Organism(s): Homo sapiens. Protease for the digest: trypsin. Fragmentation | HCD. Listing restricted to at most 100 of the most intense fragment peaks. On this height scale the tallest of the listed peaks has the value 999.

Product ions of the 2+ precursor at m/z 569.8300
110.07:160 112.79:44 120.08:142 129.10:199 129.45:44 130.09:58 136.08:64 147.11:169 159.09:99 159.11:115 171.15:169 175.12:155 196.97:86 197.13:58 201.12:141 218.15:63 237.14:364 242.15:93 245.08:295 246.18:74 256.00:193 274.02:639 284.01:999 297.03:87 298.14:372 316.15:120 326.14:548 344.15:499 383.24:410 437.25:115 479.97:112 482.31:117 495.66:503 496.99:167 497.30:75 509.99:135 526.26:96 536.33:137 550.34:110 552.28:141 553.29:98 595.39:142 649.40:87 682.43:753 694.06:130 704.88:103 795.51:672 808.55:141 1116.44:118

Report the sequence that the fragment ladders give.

Precursor neutral mass is 1137.645 Da (m/z 569.8300, charge state 2+).

y ions, from the C-terminus, starting at water plus a proton (19.018):
y1 147.11: +128.09 = K
y2 246.18: +99.07 = V
y3 383.24: +137.06 = H
y4 482.31: +99.07 = V
y5 595.39: +113.08 = L/I
y6 682.43: +87.04 = S
y7 795.51: +113.08 = L/I
Taking the last y ion from MH+ leaves 343.14 = an unassigned stretch

b series, read from the N-terminus, starting from a proton (1.007):
b2 245.08: +244.07 = a gap (could be D + E, or M(+15.99) + P, in either order)
b3 344.15: +99.07 = V

These steps get as far as {244.07}VLSLVHVK, leaving the gaps open. Read L as L or I.

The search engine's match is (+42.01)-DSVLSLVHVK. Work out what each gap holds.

244.07 = (+42.01)-DS (calculated 244.070)
Whole peptide: calculated 1137.639 Da, measured 1137.645.

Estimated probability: 99%
Fragment annotation:
ion	m/z
y1	147.11
y2	246.18
y3	383.24
y4	482.31
y5	595.39
y6	682.43
y7	795.51
b2	245.08
b3	344.15
y1-H2O	129.10
y1-NH3	130.09
b3-H2O	326.14
a3	316.15
int. SLVH	437.25
immonium H	110.07